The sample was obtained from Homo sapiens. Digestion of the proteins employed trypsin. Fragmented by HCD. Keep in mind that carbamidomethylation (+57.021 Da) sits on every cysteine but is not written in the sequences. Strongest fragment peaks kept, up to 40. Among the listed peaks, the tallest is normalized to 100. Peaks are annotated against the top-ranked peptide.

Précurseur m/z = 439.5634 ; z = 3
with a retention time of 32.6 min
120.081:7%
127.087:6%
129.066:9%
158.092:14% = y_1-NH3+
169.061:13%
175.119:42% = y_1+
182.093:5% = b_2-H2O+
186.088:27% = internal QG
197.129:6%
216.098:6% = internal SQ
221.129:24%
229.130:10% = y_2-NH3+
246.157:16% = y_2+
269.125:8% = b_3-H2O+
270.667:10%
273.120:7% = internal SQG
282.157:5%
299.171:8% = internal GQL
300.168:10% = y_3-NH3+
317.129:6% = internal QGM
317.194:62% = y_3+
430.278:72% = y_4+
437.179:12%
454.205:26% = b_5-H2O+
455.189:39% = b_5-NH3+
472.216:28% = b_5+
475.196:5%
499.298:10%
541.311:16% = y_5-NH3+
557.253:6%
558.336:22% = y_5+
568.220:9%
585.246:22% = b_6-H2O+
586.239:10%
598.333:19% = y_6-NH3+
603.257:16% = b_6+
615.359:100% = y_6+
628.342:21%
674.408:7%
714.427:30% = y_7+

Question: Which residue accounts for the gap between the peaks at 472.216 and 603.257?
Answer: Gap 131.041: methionine (M), residue mass 131.040.

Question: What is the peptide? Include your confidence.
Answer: QASQGMVGQLAAR
Reliability: 0.99
Runners-up: n/a

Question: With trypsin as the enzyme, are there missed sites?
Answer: The peptide contains none.

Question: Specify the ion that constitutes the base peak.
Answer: m/z 615.359 is assigned as y_6+, that is, the last 6 residues (GQLAAR), charge 1+.

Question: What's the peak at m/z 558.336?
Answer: That peak, m/z 558.336, is y_5+: the last 5 residues (QLAAR), charge 1+.